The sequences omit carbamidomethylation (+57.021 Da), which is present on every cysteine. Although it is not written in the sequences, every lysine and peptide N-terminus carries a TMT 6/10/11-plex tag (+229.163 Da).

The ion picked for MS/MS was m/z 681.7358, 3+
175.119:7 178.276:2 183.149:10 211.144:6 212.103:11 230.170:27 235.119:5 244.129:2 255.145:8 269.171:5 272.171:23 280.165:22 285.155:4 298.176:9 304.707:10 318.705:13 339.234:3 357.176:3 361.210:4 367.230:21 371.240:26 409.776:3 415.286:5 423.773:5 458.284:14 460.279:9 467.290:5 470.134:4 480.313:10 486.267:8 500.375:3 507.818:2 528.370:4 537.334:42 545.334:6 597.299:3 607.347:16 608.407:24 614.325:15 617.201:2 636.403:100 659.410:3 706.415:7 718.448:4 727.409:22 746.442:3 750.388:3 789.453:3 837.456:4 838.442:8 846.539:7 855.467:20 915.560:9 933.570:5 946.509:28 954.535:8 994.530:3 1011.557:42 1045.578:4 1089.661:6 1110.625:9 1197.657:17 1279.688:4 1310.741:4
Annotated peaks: b4 at 636.40, b3 at 537.33, y9 at 1011.56, whole tag at 230.17, y3 at 371.24, a4 at 608.41, y2 at 272.17, y6 at 727.41, internal-PLS-H2O at 280.17, b1 at 367.23, y7 at 855.47, y11 at 1197.66, y5 at 614.33, b7-H2O++ at 458.28, b4++ at 318.71, internal-PL-CO at 183.15, b2 at 480.31, b7-H2O at 915.56, internal-PLS at 298.18, y10 at 1110.63, y2-NH3 at 255.15, y8 at 954.54, y4 at 486.27, y7-NH3 at 838.44, y1 at 175.12, b6 at 846.54, b9 at 1089.66, internal-PL at 211.14, b9++ at 545.33, b6++ at 423.77, b7++ at 467.29, b7 at 933.57, b3++ at 269.17, y7-H2O at 837.46, internal-GVQ at 285.16, y12 at 1310.74, a1 at 339.23, internal-LQD at 357.18, y9-NH3 at 994.53, y5-NH3 at 597.30, internal-SVG at 244.13, b8-H2O++ at 507.82
Ranked matches:
1. HLGVPLSVGVQLQDVPR, probability 0.99
PTMs: only the fixed ones
Formula: C89[13C]4H156N25[15N]O25
Cleavages seen: 16 of 16
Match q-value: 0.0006

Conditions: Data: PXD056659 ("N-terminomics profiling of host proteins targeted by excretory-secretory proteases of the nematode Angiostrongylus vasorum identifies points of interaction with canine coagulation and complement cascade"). The study covers Canis lupus familiaris and Angiostrongylus vasorum. Enzyme: trypsin. Instrument used: Orbitrap Fusion Lumos. Fragmentation used: HCD.